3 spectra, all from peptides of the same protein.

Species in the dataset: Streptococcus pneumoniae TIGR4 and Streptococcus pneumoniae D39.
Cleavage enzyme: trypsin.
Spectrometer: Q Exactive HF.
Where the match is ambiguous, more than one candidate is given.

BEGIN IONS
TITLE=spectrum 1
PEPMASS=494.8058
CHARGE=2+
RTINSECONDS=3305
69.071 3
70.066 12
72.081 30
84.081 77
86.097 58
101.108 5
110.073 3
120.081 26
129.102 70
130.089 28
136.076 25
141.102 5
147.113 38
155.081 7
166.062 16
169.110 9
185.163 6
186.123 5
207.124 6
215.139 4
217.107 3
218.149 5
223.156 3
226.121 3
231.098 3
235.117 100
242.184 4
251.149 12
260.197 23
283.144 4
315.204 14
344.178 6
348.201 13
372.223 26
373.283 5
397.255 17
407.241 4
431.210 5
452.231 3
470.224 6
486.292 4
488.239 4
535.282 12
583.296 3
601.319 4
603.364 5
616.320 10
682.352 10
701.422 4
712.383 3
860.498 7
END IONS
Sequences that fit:
1. KGSLTEILK: 99%
Matched peaks:
y1 +K 147.113
y2 +L 260.197
y3 +I 373.283
y5 +TE 603.364
y8 +GSL 860.498
b2 +KG 186.123
b6 616.320
y1-H2O 129.102
y2-H2O 242.184
b7-NH3 712.383
a1 101.108
precursor-NH3++ 486.292
internal-LTE 344.178
internal-SLTE 431.210
imm(K-NH3) 84.081
imm(L/I) 86.097

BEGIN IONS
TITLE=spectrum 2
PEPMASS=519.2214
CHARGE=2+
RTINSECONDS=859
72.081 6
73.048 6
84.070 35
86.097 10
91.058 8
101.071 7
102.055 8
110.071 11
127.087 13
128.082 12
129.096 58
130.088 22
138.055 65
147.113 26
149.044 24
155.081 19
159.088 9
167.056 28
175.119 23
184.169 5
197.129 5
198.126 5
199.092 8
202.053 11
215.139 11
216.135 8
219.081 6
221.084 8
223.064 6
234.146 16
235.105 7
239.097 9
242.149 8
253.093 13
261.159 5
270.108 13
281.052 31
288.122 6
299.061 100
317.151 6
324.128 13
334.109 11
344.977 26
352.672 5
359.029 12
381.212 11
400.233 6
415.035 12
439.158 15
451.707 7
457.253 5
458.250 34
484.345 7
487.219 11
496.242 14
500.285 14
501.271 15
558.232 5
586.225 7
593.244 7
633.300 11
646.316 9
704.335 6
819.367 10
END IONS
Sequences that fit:
1. AM[Oxidation]DAHDFSK: 99%
Matched peaks:
y1 +K 147.113
y2 +S 234.146
y3 +F 381.212
y4 +D 496.242
y5 +H 633.300
y5++ 317.151
y6 +A 704.335
y6++ 352.672
y7 +D 819.367
b2 +AM[Oxidation] 219.081
b3 +D 334.109
y1-NH3 130.088
y2-H2O 216.135
b2-CH4SO 155.081
b3-CH4SO 270.108
imm(H) 110.071

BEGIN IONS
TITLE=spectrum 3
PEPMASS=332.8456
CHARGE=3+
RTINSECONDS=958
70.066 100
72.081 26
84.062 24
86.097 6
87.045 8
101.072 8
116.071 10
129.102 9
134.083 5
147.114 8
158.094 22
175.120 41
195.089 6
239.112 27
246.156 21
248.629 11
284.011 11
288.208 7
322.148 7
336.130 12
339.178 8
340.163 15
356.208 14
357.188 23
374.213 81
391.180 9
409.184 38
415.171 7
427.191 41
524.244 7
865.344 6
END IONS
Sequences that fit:
1. THTSPVQAR: 99%
Matched peaks:
y1 +R 175.120
y2 +A 246.156
y3 +Q 374.213
b2 +TH 239.112
b3 +T 340.163
b4 +S 427.191
b5 +P 524.244
y1-NH3 158.094
y3-NH3 357.188
b3-H2O 322.148
b4-H2O 409.184
imm(P) 70.066
imm(V) 72.081
imm(Q) 101.072

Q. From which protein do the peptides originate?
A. Phenylalanine--tRNA ligase alpha subunit (pheS, Q04LU1, Streptococcus pneumoniae).

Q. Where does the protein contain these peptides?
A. KGSLTEILK (41-49), THTSPVQAR (174-182), AMDAHDFSK (183-191).

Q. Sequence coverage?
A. Out of 348 residues, 27; that is 8%.